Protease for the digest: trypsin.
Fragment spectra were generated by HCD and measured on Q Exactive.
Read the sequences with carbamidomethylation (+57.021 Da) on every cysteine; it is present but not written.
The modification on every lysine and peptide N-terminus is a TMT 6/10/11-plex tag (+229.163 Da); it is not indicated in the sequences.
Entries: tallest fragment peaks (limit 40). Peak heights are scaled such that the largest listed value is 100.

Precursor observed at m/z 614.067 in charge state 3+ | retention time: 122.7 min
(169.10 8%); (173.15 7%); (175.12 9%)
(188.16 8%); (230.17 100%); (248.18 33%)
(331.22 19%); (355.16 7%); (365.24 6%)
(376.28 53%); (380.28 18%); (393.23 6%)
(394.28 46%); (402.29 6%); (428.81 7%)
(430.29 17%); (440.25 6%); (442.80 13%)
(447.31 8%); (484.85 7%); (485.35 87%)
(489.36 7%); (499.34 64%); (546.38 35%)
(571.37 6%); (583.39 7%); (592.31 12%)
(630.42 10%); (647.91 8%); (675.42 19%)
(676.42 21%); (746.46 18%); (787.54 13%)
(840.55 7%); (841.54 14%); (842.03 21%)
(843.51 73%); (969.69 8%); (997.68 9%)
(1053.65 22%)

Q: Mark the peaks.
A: 376.28 is y1+ +K, 489.36 is y2+ +I, 546.38 is y3+ +G, 675.42 is y4+ +E, 746.46 is y5+ +A, 843.51 is y6+ +P, 1053.65 is y8+ +PI, 331.22 is b1+ +T, 430.29 is b2+ +V, 787.54 is b3+ +K, 394.28 is b3++, 442.80 is b4++ +P, 997.68 is b5+ +I, 499.34 is b5++, 583.39 is b7++ +PA, 647.91 is b8++ +E, 676.42 is b9++ +G, 402.29 is a2+, 969.69 is a5+, 169.10 is PA internal, 355.16 is PAEG internal, 230.17 is whole tag

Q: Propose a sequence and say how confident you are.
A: TVKPIPAEGIK
Match confidence: near certain, 99%
Lower-ranked matches: none found

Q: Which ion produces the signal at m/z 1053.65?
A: It is y8+ at m/z 1053.65: the last 8 residues (PIPAEGIK), charge 1+.

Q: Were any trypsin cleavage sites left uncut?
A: No missed sites.